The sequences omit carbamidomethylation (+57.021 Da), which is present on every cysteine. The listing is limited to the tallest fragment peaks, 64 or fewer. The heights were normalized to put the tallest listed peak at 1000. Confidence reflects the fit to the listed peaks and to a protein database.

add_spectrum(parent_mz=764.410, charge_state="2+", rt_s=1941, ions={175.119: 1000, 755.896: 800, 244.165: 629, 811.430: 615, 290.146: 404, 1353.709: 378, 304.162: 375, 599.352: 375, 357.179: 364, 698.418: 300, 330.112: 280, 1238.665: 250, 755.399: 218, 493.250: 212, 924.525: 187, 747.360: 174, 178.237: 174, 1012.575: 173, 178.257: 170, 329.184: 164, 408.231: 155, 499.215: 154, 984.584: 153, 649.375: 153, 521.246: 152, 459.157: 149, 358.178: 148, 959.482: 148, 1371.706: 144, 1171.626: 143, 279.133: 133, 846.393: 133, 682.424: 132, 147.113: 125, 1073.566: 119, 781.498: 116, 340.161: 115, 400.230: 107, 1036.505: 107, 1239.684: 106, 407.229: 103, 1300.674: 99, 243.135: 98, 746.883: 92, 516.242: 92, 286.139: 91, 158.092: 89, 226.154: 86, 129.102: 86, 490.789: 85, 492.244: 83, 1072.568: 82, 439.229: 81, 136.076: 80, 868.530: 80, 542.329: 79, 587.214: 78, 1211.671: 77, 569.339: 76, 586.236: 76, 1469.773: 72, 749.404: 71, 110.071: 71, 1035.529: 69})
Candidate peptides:
1. RAEVILVSGSPEDR - confident, 99%
Modified residues: none | Elemental formula: C64H110N20O23 | Calculated mass: 1526.8053 Da | Share of listed intensity explained: 43% | Cleavages seen: 11 of 13 | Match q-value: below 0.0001 | Observed mass: 1526.805 Da | Order taken from the database: G9-S10, P11-E12
What each peak is: 175.12 (y1), 755.90 (precursor-NH3++), 290.15 (y2), 1353.71 (b13), 1238.67 (b12), 755.40 (precursor-H2O++), 1012.58 (b10), 499.22 (y4-NH3), 984.58 (a10), 959.48 (y9), 1371.71 (y13), 1171.63 (y11), 846.39 (y8), 682.42 (b6), 781.50 (b7), 340.16 (b3-NH3), 1300.67 (y12), 516.24 (y4), 158.09 (y1-NH3), 1072.57 (y10), 439.23 (b4-NH3), 868.53 (b8), 569.34 (b5), 586.24 (y5-NH3)

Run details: Species: Moorella thermoacetica ATCC 39073. Conditions of this sample: strain: ATCC 39073. Protease used: trypsin. Fragment spectra were generated by HCD and measured on Orbitrap Fusion Lumos.